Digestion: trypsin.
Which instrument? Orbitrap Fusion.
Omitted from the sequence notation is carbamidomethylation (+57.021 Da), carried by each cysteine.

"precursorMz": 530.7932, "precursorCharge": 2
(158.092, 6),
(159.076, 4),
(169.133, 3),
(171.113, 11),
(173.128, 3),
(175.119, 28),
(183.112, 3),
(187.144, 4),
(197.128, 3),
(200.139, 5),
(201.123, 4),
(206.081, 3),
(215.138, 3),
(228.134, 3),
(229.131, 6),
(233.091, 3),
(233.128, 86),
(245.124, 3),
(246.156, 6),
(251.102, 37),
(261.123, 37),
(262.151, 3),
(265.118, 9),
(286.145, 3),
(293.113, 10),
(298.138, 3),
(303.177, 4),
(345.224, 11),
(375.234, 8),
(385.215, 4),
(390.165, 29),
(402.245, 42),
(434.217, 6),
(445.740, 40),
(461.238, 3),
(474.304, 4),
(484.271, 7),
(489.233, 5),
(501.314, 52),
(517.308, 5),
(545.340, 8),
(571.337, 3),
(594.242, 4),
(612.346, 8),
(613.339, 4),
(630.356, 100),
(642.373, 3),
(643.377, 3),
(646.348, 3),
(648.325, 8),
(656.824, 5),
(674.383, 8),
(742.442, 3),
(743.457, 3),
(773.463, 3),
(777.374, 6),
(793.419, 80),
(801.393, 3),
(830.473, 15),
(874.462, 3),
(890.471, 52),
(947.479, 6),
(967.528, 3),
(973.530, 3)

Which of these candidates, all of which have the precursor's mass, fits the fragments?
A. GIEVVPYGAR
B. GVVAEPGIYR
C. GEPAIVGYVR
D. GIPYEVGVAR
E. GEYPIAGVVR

D, that is, GIPYEVGVAR. Matched b and y ions by option: 6 for A, 2 for B, 1 for C, 10 for D and 2 for E.

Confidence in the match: almost certain
Peak identities: 158.092 (y1-NH3); 171.113 (b2); 175.119 (y1); 228.134 (internal-GVA); 229.131 (y2-NH3); 233.128 (internal-PY-CO); 246.156 (y2); 261.123 (internal-PY); 265.118 (internal-YE-CO); 293.113 (internal-YE); 345.224 (y3); 385.215 (y4-NH3); 390.165 (internal-PYE); 402.245 (y4); 445.740 (y8++); 489.233 (internal-PYEV); 501.314 (y5); 612.346 (y6-H2O); 630.356 (y6); 793.419 (y7); 890.471 (y8)